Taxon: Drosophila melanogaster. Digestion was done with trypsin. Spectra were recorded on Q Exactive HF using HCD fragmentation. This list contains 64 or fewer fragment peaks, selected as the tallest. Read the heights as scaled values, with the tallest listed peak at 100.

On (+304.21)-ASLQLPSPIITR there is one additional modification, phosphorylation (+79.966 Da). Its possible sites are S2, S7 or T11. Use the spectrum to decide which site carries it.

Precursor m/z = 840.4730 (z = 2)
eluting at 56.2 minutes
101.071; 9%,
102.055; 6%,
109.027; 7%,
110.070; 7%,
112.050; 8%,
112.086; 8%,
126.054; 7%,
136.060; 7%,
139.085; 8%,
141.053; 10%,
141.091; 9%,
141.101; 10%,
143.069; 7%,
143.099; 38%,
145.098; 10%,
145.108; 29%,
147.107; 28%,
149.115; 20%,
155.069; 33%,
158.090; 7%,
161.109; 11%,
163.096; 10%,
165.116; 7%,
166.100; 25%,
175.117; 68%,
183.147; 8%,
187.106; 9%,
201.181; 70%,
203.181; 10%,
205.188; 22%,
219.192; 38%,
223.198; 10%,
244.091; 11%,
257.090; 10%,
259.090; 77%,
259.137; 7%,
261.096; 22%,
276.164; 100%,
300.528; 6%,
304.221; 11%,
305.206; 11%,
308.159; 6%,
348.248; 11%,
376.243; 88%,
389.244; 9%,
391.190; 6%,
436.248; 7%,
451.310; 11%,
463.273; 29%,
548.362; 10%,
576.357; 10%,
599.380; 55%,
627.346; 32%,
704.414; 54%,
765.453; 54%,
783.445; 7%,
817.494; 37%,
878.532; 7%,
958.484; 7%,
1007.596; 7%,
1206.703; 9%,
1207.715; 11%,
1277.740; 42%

The evidence from y2 at 276.164, y3 at 389.244 and y5 at 599.380 fits S7 and not T11. What is seen for b2 at 463.273, b4 at 704.414 and b5 at 817.494 fits S7 and does not fit S2. It sits on S7: (+304.21)-ASLQLPS(+79.97)PIITR.

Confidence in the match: firm
Assigned peaks: 175.117 is y1, 276.164 is y2, 389.244 is y3, 599.380 is y5, 376.243 is b1, 463.273 is b2, 576.357 is b3, 704.414 is b4, 817.494 is b5, 158.090 is y1-NH3, 259.137 is y2-NH3, 765.453 is y7-H3PO4, 878.532 is y8-H3PO4, 1206.703 is y11-H3PO4, 348.248 is a1, 548.362 is a3, 101.071 is imm. Q, 112.086 is imm. R-NH3, 305.206 is whole tag, 1207.715 is y11-H3PO4 isotope